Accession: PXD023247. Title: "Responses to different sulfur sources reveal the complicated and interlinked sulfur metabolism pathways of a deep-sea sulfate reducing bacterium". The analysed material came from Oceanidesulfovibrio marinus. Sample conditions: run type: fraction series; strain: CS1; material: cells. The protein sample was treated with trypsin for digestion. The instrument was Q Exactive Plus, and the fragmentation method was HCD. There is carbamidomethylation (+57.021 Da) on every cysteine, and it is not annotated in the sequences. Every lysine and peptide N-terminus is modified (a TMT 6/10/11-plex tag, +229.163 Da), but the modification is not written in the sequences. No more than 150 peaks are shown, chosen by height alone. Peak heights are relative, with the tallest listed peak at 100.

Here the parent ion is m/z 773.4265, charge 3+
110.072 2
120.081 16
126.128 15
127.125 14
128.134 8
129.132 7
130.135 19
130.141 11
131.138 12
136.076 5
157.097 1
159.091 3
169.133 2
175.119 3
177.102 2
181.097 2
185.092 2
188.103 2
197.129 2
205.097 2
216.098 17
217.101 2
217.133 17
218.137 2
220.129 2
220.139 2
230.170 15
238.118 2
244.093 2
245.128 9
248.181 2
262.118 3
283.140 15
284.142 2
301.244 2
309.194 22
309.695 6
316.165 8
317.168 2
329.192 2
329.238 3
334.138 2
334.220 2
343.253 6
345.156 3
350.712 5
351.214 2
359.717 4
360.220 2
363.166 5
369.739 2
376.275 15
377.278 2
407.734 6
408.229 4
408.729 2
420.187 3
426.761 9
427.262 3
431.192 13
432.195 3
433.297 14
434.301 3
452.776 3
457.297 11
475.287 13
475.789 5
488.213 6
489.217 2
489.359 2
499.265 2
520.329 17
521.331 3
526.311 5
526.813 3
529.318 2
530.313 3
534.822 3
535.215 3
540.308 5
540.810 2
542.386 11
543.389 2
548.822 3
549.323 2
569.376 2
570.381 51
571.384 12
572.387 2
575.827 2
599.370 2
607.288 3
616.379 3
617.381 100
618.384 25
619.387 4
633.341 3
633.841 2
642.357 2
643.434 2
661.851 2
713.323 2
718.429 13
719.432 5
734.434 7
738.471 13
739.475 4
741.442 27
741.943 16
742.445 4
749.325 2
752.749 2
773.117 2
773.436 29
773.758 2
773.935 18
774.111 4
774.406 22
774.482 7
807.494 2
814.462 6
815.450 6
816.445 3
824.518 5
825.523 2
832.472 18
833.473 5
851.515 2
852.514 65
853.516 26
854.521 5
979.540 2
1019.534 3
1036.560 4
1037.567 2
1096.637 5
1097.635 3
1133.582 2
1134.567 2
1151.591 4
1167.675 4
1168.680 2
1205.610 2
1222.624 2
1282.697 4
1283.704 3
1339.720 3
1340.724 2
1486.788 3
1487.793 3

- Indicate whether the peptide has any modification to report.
  The answer is no.

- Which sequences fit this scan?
  LNIPANPFADGFNTPSGK
Reliability: 0.99
Competing matches: none in contention

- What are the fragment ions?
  [(617.381, "y4"), (852.514, "b6"), (570.381, "b3"), (853.516, "b6 M+1"), (618.384, "y4 M+1"), (309.194, "y4²⁺"), (130.135, "reporter ion"), (832.472, "y6"), (216.098, "int NT"), (217.133, "int PF-CO"), (520.329, "y3"), (120.081, "immonium F"), (376.275, "y1"), (230.170, "whole tag"), (283.140, "int PAN"), (126.128, "reporter ion"), (433.297, "y2"), (127.125, "reporter ion"), (718.429, "y5"), (738.471, "b5"), (431.192, "int PFAD"), (131.138, "reporter ion"), (571.384, "b3 M+1"), (542.386, "a3"), (130.141, "reporter ion"), (457.297, "b2"), (245.128, "int PF"), (316.165, "int PFA"), (128.134, "reporter ion"), (129.132, "reporter ion"), (815.450, "y6-NH3"), (309.695, "y4²⁺ M+1"), (488.213, "int PFADG"), (407.734, "y6-H2O²⁺"), (343.253, "b1"), (814.462, "y6-H2O"), (833.473, "y6 M+1"), (824.518, "a6"), (363.166, "int FNT"), (854.521, "b6 M+2"), (350.712, "y5-H2O²⁺"), (1096.637, "b8"), (719.432, "y5 M+1"), (1282.697, "b10"), (359.717, "y5²⁺"), (739.475, "b5 M+1"), (1167.675, "b9"), (619.387, "y4 M+2"), (408.229, "y6-NH3²⁺"), (1151.591, "y9"), (1036.560, "y8"), (1097.635, "b8 M+1"), (521.331, "y3 M+1"), (420.187, "int GFNT"), (1283.704, "b10 M+1"), (432.195, "int PFAD M+1"), (1486.788, "b12"), (1019.534, "y8-NH3"), (345.156, "int FNT-H2O"), (434.301, "y2 M+1"), (1339.720, "b11"), (1487.793, "b12 M+1"), (262.118, "int FN"), (377.278, "y1 M+1"), (334.138, "int FAD"), (1168.680, "b9 M+1"), (1222.624, "y10"), (1340.724, "b11 M+1"), (244.093, "int ADG"), (1133.582, "y9-H2O"), (825.523, "a6 M+1"), (543.389, "a3 M+1"), (979.540, "y7"), (185.092, "int PS"), (599.370, "y4-H2O"), (351.214, "y5-H2O²⁺ M+1"), (205.097, "int GF"), (177.102, "int GF-CO"), (284.142, "int PAN M+1"), (218.137, "int PF-CO M+1"), (217.101, "int NT M+1"), (408.729, "y6-NH3²⁺ M+1"), (1037.567, "y8 M+1"), (572.387, "b3 M+2"), (489.217, "int PFADG M+1"), (317.168, "int PFA M+1"), (360.220, "y5²⁺ M+1"), (1134.567, "y9-NH3"), (188.103, "int NT-CO"), (157.097, "int PS-CO")]